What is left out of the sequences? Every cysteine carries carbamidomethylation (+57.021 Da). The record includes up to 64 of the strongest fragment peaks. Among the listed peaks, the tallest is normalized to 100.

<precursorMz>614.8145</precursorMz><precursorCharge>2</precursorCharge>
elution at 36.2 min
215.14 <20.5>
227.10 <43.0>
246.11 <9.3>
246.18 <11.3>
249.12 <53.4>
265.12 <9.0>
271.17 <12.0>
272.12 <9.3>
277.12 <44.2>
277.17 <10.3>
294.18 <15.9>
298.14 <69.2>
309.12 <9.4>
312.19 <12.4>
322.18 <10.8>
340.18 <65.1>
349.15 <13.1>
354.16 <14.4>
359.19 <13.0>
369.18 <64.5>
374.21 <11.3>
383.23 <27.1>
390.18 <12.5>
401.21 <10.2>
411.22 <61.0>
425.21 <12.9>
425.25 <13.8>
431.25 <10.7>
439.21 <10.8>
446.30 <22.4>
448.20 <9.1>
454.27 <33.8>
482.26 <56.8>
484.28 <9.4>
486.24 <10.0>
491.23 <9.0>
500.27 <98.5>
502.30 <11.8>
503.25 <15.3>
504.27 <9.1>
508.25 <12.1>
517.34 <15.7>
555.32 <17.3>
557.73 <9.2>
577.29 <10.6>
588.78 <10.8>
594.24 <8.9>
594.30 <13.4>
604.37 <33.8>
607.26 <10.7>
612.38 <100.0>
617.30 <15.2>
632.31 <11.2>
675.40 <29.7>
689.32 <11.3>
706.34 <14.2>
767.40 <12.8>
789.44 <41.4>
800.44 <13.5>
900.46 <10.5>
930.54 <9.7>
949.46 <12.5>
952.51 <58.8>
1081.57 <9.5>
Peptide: FEYNASASLVK
Estimated probability: 0.99
Modifications: none; Calculated monoisotopic mass: 1227.6136 Da; Mass error: +0.7 ppm; Intensity explained: 24%; Bonds covered: 7 of 10; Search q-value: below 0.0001; Neutral mass: 1227.614 Da; Order not fixed by the main ion series: F1-E2, S8-L9, V10-K11
Peak labels:
- 246.11: int. SAS
- 246.18: y2
- 249.12: a2
- 277.12: b2
- 349.15: int. YNA
- 359.19: int. SASL
- 446.30: y4
- 517.34: y5
- 604.37: y6
- 675.40: y7
- 789.44: y8
- 952.51: y9

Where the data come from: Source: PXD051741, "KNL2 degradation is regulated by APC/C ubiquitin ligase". Sample organism: Arabidopsis thaliana. The proteins had been digested by trypsin. Data acquired on maXis.